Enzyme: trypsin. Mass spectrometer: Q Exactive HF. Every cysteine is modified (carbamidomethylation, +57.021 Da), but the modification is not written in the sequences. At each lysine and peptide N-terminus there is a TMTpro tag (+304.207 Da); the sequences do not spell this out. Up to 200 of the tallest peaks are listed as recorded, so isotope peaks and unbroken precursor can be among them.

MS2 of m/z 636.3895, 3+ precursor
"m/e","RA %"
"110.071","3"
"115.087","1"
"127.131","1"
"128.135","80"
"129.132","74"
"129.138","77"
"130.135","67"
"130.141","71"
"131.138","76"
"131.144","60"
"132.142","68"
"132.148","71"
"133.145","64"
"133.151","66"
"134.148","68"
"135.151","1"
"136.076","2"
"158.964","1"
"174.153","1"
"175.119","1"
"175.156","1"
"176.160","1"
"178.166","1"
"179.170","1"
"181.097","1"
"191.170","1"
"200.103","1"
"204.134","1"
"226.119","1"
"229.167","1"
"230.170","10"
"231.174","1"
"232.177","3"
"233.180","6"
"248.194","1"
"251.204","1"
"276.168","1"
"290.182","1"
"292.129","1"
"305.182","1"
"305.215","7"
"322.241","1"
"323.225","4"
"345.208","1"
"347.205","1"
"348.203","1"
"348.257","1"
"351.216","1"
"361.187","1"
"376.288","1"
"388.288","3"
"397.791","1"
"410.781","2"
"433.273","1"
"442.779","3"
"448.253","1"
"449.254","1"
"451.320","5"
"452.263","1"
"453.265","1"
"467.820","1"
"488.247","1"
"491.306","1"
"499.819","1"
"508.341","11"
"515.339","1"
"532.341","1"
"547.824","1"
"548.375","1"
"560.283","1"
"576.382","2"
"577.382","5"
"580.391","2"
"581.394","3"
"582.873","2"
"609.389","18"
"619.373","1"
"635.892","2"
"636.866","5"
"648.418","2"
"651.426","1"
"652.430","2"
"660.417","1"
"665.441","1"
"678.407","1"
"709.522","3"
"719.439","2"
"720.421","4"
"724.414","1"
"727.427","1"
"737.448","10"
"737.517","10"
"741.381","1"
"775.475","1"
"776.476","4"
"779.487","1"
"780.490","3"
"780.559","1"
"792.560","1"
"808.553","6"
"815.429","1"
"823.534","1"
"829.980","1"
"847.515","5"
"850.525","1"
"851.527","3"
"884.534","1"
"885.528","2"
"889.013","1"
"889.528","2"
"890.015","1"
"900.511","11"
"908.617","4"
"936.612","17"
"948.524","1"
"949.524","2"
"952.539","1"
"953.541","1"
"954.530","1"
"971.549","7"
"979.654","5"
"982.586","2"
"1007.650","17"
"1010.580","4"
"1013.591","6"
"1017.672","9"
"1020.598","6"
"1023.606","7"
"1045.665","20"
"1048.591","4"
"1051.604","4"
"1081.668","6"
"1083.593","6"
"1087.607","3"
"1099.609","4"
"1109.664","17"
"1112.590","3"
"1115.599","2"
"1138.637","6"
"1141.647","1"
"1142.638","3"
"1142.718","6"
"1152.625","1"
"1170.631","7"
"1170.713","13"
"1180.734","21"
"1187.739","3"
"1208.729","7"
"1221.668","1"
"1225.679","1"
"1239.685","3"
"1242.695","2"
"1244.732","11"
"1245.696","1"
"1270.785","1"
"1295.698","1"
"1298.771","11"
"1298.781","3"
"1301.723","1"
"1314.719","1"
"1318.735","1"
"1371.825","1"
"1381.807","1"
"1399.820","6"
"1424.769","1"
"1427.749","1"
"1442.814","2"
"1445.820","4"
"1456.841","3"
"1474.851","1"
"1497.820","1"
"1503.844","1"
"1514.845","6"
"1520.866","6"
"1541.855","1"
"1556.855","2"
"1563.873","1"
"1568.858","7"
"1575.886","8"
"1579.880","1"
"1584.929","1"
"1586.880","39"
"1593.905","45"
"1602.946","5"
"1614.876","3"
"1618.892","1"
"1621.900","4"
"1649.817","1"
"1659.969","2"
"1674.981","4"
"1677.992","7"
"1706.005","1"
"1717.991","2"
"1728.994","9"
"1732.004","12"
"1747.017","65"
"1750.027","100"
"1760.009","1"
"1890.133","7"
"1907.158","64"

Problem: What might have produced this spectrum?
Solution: KAQAYQTGK [very strong, 99%]

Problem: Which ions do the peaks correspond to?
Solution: tag reporter 127.131, tag reporter 128.135, tag reporter 129.132, tag reporter 129.138, tag reporter 130.135, tag reporter 130.141, tag reporter 131.138, tag reporter 131.144, tag reporter 132.142, tag reporter 132.148, tag reporter 133.145, tag reporter 133.151, tag reporter 134.148, tag reporter 135.151, imm(Y) 136.076, cleaved tag 305.215, y1 451.320, y2 508.341, y3 609.389, a1 709.522, y4-H2O 719.439, y4-NH3 720.421, y4 737.448, b1 737.517, a2 780.559, b2 808.553, y5 900.511, a3 908.617, b3 936.612, y6-H2O 953.541, y6-NH3 954.530, y6 971.549, a4 979.654, b4 1007.650, y7 1099.609, a5 1142.718, y8-H2O 1152.625, b5 1170.713, b6 1298.771, a7 1371.825, b7-H2O 1381.807, b7 1399.820, b8 1456.841, precursor 1907.158

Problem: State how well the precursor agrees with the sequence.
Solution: A theoretical m/z of 636.3892 puts the error at +0.5 ppm.

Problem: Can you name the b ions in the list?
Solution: b1, b2, b3, b4, b5, b6, b7 and b8.